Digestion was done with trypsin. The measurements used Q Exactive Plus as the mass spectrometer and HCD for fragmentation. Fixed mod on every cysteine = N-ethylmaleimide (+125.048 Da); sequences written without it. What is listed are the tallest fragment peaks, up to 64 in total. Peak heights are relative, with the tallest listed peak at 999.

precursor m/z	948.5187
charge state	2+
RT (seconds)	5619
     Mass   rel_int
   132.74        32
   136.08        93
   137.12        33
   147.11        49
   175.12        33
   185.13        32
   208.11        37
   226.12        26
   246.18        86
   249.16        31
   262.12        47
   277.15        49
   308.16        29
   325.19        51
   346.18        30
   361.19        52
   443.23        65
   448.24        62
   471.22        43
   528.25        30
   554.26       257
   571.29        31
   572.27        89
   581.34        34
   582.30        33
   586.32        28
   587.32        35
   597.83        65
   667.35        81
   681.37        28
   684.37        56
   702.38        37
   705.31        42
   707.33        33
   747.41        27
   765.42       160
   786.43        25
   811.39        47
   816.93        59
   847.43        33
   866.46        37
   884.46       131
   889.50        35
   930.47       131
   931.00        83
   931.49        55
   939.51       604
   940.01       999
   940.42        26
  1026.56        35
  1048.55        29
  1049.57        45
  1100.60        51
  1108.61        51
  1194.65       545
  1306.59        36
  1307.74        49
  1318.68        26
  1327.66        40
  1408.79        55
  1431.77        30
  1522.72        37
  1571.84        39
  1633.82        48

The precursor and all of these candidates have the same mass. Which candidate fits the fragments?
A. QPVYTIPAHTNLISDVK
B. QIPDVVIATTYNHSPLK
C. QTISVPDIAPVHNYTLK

A. Matched b and y ions per candidate: 14 for A, 2 for B and 2 for C.

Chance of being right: 0.99
Identified fragments:
136.08: imm(Y)
147.11: y1
208.11: b2-H2O
226.12: b2
246.18: y2
308.16: b3-NH3
325.19: b3
448.24: y4
471.22: b4-NH3
571.29: b5-H2O
572.27: b5-NH3
597.83: y11^2
684.37: b6-H2O
702.38: b6
786.43: y14^2
816.93: b15-H2O^2
866.46: b16-H2O^2
889.50: y8
939.51: prec-H2O^2
940.01: prec-NH3^2
1026.56: y9
1194.65: y11
1307.74: y12
1318.68: b12-NH3
1408.79: y13
1431.77: b13-NH3
1571.84: y14
1633.82: b15-NH3